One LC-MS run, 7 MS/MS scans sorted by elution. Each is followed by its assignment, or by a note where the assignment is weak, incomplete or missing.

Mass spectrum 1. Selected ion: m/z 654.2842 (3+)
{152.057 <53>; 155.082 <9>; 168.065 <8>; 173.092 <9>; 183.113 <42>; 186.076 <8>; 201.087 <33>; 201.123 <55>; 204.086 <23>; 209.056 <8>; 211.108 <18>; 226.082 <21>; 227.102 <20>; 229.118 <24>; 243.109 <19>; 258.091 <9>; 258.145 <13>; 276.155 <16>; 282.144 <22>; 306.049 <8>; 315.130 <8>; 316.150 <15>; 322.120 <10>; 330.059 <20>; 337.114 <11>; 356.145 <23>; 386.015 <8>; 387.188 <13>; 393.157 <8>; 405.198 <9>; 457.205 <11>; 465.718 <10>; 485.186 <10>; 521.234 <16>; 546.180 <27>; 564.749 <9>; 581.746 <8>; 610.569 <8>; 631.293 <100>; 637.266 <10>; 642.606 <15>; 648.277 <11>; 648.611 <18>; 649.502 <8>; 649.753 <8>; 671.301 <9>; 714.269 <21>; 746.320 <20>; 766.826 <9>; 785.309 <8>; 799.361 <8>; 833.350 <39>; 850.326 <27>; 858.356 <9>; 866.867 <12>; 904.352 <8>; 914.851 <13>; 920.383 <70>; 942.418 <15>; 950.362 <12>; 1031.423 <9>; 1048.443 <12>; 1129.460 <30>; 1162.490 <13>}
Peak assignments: 173.092: int AE-28, 201.087: int AE, 201.123: a(2), 211.108: b(2)-18, 227.102: int PE, 229.118: b(2), 243.109: int NQ, 258.145: y(2)-18, 276.155: y(2), 282.144: b(3)-18, 315.130: int AEN, 316.150: y(5)(2+), 356.145: int PEE, 387.188: y(3)-18, 405.198: y(3), 485.186: int PEEE, 581.746: y(10)(2+), 631.293: y(5), 637.266: y(11)-17(2+), 648.277: precursor-18(3+), 648.611: precursor-17(3+), 671.301: b(6), 746.320: y(6), 766.826: y(13)(2+), 799.361: b(7), 833.350: y(7), 858.356: y(15)-17(2+), 866.867: y(15)(2+), 920.383: y(8), 1031.423: y(9)-17, 1048.443: y(9), 1162.490: y(10)
Matches:
1) EVAENQQNQSSDPEEEK (confidence 99%)
PTMs: none
Monoisotopic mass: 1959.8294 Da
Cleavages seen: 11 of 16
Stretches of unproven order: E1-V2, A3-E4, N5-Q6, P13-E14, E16-K17

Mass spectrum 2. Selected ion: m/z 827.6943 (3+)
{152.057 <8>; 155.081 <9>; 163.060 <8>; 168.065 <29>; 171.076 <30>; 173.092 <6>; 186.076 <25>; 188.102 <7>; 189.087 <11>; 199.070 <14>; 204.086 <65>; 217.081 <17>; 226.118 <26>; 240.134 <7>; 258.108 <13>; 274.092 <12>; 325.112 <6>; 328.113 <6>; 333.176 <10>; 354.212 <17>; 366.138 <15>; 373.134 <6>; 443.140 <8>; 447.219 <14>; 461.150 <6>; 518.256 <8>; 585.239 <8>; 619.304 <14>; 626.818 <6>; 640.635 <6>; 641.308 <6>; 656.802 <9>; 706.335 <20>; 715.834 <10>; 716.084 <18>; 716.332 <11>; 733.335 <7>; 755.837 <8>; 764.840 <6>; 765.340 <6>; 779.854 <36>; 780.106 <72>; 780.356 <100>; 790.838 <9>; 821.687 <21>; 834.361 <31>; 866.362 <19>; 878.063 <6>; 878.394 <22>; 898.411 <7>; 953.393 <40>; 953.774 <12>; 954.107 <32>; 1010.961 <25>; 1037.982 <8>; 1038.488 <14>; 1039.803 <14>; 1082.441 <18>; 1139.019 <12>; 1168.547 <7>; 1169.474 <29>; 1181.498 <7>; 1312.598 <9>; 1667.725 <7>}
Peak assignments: 189.087: a(2), 199.070: b(2)-18, 217.081: b(2), 328.113: b(3)-18, 333.176: y(3), 354.212: int PQK, 443.140: b(4)-18, 447.219: y(4), 461.150: b(4), 518.256: y(5), 585.239: y(11)(2+), 619.304: y(6), 656.802: b(13)(2+), 706.335: y(7), 755.837: b(15)-18(2+), 764.840: b(15)(2+), 765.340: b(15)(2+) M+1, 821.687: precursor-18(3+), 834.361: y(17)(2+), 866.362: y(8), 898.411: y(18)(2+), 953.393: y(9), 1010.961: y(20)(2+), 1082.441: y(10), 1169.474: y(11), 1181.498: b(12)-18, 1312.598: b(13), 1667.725: y(17)
Matches:
1) ESEDPQKPGSSGLSESC[+57.0215]STANGEK (confidence 99%)
PTMs: carbamidomethylation on C17
Monoisotopic mass: 2480.0609 Da
Cleavages seen: 13 of 23
Stretches of unproven order: E1-S2, E3-D4, P5-Q6, P8-L13, G22-K24

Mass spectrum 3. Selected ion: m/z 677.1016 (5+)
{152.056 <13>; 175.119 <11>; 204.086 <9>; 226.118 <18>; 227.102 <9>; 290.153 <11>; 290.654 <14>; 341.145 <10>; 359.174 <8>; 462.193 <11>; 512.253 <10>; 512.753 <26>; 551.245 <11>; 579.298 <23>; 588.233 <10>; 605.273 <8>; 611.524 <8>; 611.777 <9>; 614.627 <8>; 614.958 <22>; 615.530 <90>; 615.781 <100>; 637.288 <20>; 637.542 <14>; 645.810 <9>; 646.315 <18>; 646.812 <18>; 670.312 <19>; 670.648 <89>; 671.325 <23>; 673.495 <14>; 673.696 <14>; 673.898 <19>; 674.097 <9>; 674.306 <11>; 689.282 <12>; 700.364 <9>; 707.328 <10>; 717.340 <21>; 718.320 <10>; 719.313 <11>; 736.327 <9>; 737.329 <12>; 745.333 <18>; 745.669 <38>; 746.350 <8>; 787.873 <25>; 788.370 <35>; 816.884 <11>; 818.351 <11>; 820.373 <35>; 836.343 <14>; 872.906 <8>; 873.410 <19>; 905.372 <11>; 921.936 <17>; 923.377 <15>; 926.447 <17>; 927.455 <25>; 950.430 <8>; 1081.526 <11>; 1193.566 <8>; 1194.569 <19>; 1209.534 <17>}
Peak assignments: 359.174: y(6)(2+), 588.233: b(5), 605.273: y(10)(2+), 673.495: precursor-18(5+), 673.696: precursor-17(5+), 673.898: precursor-17(5+) M+1, 674.097: precursor-17(5+) M+2, 689.282: b(6), 717.340: y(6), 745.333: y(19)(3+), 745.669: y(19)(3+) M+1, 820.373: y(21)(3+), 836.343: b(7), 905.372: b(8)-18, 923.377: b(8), 1209.534: y(10)
Matches:
1) M[+15.9949]PEDVTFSPQDETQTANHKPEEHPEENTK (confidence 90%)
PTMs: oxidation on M1
Monoisotopic mass: 3380.4739 Da
Cleavages seen: 7 of 28
Stretches of unproven order: M1-V5, P9-Q10, D11-K19, P20-H23, P24-K29

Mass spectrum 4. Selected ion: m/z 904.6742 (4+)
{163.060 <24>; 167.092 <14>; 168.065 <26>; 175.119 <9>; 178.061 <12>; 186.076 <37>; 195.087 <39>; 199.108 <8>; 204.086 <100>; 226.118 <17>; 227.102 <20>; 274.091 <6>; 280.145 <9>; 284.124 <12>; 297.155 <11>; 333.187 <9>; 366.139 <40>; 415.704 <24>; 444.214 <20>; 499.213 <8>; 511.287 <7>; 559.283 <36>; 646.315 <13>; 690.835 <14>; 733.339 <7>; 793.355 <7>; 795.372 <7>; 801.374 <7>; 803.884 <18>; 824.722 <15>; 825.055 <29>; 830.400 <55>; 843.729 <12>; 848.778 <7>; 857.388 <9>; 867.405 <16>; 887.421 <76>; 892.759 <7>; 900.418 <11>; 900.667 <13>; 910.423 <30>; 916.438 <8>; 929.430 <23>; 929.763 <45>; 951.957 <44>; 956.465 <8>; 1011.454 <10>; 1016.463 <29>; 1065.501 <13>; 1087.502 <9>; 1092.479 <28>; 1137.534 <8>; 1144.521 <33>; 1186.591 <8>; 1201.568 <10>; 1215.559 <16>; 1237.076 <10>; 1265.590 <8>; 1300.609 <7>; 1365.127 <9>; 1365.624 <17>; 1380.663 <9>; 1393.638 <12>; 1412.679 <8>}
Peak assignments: 167.092: a(2), 175.119: y(1), 195.087: b(2), 199.108: int PE-28, 226.118: int PQ, 227.102: int PE, 280.145: y(5)(2+), 284.124: int PEG, 297.155: int PAQ, 333.187: y(3), 415.704: y(8)(2+), 444.214: y(9)(2+), 499.213: int PEGSQ, 559.283: y(5), 646.315: y(6), 690.835: b(13)(2+), 795.372: b(15)-17(2+), 803.884: b(15)(2+), 824.722: b(24)(3+), 825.055: b(24)(3+) M+1, 830.400: y(8), 843.729: b(25)(3+), 857.388: y(18)(2+), 867.405: b(26)(3+), 887.421: y(9), 900.418: precursor-17(4+), 900.667: precursor-17(4+) M+1, 910.423: b(27)(3+), 916.438: b(17)(2+), 929.430: b(28)(3+), 929.763: b(28)(3+) M+1, 951.957: b(18)(2+), 1016.463: y(10), 1087.502: y(11), 1137.534: b(11)-17, 1144.521: y(12), 1215.559: y(13), 1300.609: b(26)(2+), 1365.127: b(27)(2+), 1365.624: b(27)(2+) M+1, 1380.663: b(13), 1393.638: b(28)(2+)
Matches:
1) GHPAQRPEPSPPEPEPQAPEGSQAGAEGPSSPEASR (confidence 90%)
PTMs: none
Monoisotopic mass: 3614.6622 Da
Cleavages seen: 15 of 35
Stretches of unproven order: G1-H2, P3-E13, P14-E15, P16-Q17, P19-Q23, P29-S30, P32-E33, A34-S35

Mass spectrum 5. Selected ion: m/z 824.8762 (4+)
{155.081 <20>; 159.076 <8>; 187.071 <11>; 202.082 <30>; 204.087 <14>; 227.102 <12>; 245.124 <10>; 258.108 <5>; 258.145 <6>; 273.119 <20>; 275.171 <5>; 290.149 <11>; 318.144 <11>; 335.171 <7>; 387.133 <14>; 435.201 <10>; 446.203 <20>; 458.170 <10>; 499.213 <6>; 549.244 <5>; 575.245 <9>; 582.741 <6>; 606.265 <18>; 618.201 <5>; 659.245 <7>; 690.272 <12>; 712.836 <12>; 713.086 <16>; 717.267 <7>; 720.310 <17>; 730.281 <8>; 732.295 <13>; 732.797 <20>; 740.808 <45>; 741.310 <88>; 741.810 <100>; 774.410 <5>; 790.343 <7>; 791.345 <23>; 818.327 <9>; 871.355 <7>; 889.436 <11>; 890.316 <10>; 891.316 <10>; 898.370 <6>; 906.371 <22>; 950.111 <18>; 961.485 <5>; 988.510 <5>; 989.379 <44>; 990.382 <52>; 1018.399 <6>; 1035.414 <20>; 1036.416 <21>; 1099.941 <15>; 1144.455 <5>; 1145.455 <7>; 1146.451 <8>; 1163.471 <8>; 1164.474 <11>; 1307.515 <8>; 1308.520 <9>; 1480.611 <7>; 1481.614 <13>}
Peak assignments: 159.076: a(2), 187.071: b(2), 774.410: y(7), 889.436: y(8), 950.111: y(26)(3+), 988.510: y(9)
Matches:
1) GEFDPGQDTYQHPPKDSSGQHVDVSPTSQR (confidence 60%)
Further peaks fit a co-eluting peptide: SGGAPEC[+57.0215]AC[+57.0215]VPGYQEDANGNC[+57.0215]QK (3+), giving 202.082: b(3), 273.119: b(4), 275.171: y(2), 435.201: y(3), 499.213: b(6), 549.244: y(4), 606.265: y(5), 659.245: b(7), 720.310: y(6), 730.281: b(8), 791.345: y(7), 890.316: b(9), 906.371: y(8), 989.379: b(10), 1035.414: y(9), 1163.471: y(10), 1480.611: y(13)

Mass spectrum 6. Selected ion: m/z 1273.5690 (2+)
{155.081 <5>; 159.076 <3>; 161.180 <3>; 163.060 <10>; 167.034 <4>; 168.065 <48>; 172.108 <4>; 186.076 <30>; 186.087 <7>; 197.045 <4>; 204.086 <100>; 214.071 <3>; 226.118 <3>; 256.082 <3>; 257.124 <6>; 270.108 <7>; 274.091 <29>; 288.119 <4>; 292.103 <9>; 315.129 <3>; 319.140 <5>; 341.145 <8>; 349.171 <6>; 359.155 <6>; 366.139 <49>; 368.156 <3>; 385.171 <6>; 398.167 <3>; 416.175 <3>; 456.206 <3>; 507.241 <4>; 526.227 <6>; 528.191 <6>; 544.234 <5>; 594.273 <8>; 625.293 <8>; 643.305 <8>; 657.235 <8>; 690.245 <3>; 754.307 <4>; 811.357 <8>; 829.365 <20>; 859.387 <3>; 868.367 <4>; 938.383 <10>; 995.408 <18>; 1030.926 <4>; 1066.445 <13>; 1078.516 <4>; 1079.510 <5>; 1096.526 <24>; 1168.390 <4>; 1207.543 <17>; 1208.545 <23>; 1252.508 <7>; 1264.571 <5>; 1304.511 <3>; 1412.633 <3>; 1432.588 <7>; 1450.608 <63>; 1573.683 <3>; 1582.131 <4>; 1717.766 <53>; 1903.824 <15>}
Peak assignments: 155.081: int PG, 159.076: b(2), 186.087: int GQ, 226.118: int AGP, 257.124: int AGQ, 270.108: b(3)-18, 288.119: b(3), 315.129: int GEAG, 341.145: b(4)-18, 349.171: y(3), 359.155: b(4), 385.171: int PTGE, 398.167: b(5)-18, 416.175: b(5), 456.206: int PTGEA, 507.241: y(5), 526.227: b(6)-18, 544.234: b(6), 594.273: y(6), 625.293: b(7)-18, 643.305: b(7), 754.307: y(7), 811.357: b(9)-18, 829.365: b(9), 859.387: y(18)(2+), 938.383: y(9), 995.408: y(10), 1066.445: y(11), 1078.516: b(12)-18, 1096.526: b(12), 1252.508: y(13), 1264.571: precursor-18(2+), 1432.588: y(15)-18, 1450.608: y(15), 1717.766: y(18), 1903.824: y(20)
Matches:
1) GTEAGQVGEPGIPTGEAGPSC[+57.0215]SSASDK (confidence 99%)
PTMs: carbamidomethylation on C21
Monoisotopic mass: 2545.1238 Da
Cleavages seen: 16 of 26
Stretches of unproven order: G1-T2, G8-E9, P10-I12, P13-T14, G15-E16, P19-S20, S23-A24, S25-K27

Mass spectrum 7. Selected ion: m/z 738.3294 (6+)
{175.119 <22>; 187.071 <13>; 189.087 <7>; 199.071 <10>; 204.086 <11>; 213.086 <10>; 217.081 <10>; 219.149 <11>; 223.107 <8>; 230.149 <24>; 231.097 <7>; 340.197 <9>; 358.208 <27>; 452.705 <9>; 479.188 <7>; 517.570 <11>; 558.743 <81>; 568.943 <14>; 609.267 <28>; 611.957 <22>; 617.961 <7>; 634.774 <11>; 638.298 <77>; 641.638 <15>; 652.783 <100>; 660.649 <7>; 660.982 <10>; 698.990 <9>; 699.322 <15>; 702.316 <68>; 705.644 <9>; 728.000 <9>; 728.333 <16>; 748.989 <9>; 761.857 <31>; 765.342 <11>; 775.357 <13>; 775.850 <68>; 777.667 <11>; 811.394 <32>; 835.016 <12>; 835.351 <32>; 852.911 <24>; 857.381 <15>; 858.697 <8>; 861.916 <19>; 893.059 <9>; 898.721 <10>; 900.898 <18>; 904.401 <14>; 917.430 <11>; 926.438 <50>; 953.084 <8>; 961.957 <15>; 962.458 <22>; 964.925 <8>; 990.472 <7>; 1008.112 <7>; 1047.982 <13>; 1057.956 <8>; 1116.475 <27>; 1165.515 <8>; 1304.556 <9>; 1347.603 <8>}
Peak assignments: 175.119: y(1), 187.071: int EG, 189.087: int ST, 199.071: int SE-18, 213.086: int PD, 217.081: int SE, 230.149: b(2), 231.097: int TE, 340.197: b(3)-18, 358.208: b(3), 452.705: y(8)(2+), 479.188: int PDEH, 517.570: y(14)(3+), 558.743: y(10)(2+), 609.267: y(11)(2+), 617.961: b(16)(3+), 638.298: y(6), 641.638: b(17)(3+), 652.783: y(12)(2+), 660.649: b(18)(3+), 660.982: b(18)(3+) M+1, 698.990: b(19)(3+), 699.322: b(19)(3+) M+1, 702.316: y(13)(2+), 705.644: y(19)(3+), 728.000: b(20)(3+), 728.333: b(20)(3+) M+1, 761.857: b(13)(2+), 775.357: y(7), 775.850: y(14)(2+), 777.667: y(21)(3+), 811.394: b(14)(2+), 835.016: y(23)(3+), 835.351: y(23)(3+) M+1, 852.911: b(15)-18(2+), 857.381: y(15)(2+), 858.697: y(24)(3+), 861.916: b(15)(2+), 900.898: y(16)(2+), 904.401: y(8), 917.430: b(16)-18(2+), 926.438: b(16)(2+), 961.957: b(17)(2+), 962.458: b(17)(2+) M+1, 964.925: y(17)(2+), 990.472: b(18)(2+), 1008.112: b(27)(3+), 1047.982: b(19)(2+), 1057.956: y(19)(2+), 1116.475: y(10), 1304.556: y(12)
Matches:
1) TKQPQENTTHVEEVTEAGDSEGEQSYFVSTPDEHPGGHDR (confidence 99%)
PTMs: none
Monoisotopic mass: 4423.9337 Da
Cleavages seen: 23 of 39
Stretches of unproven order: T1-K2, P4-E13, G22-E23, P31-D32, P35-D39

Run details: Tissue samples come in paired C and N pieces from nine donors (G2–G10), possibly cancer and adjacent normal tissue. Plasma and RB samples were processed in triplicate with additional pretreatment variants (SMSC, RPR). The peptides come from proteins digested with trypsin. The technique used to fragment the peptides was HCD.